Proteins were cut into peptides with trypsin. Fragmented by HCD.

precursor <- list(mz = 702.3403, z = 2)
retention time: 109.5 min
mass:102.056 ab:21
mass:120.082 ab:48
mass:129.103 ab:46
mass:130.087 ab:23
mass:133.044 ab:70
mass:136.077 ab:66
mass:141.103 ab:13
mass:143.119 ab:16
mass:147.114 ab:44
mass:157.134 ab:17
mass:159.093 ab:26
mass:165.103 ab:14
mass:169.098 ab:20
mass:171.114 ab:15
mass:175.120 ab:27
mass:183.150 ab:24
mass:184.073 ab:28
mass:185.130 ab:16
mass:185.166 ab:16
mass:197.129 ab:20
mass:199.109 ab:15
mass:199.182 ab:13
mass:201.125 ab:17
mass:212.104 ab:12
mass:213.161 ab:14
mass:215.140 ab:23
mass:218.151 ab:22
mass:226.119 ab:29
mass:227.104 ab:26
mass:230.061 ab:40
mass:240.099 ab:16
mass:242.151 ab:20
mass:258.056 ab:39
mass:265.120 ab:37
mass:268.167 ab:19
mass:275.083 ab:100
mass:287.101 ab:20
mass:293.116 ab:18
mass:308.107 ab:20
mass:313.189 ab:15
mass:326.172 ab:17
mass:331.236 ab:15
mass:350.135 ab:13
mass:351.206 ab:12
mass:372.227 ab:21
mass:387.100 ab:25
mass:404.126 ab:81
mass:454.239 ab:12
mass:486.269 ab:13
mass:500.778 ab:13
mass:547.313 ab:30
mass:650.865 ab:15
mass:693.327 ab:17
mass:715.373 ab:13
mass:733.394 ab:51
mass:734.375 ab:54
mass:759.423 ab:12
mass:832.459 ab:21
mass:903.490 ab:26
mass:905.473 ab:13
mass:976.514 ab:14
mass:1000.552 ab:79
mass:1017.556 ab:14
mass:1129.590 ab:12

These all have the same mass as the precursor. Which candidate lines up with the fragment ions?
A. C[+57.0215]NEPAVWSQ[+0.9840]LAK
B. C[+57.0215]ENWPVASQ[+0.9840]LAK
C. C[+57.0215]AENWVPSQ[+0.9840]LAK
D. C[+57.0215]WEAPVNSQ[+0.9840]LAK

The peptide is C[+57.0215]NEPAVWSQ[+0.9840]LAK (A). Count of matched b and y ions: 12 for A, 7 for B, 4 for C and 4 for D.

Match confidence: 0.99
Fragment assignments: immonium E (102.056); y1-H2O (129.103); y1-NH3 (130.087); a1 (133.044); internal-PA-CO (141.103); internal-AV-CO (143.119); y1 (147.114); internal-LA-CO (157.134); immonium W (159.093); internal-PA (169.098); internal-AV (171.114); internal-LA (185.130); internal-EP-CO (199.109); y2-NH3 (201.125); y2 (218.151); internal-EP (227.104); b2-NH3 (258.056); internal-PAV (268.167); b2 (275.083); y3 (331.236); b3-NH3 (387.100); b3 (404.126); y9^2 (500.778); y5 (547.313); precursor-H2O^2 (693.327); y6-H2O (715.373); y6 (733.394); y7 (832.459); y8 (903.490); y9 (1000.552); y10 (1129.590)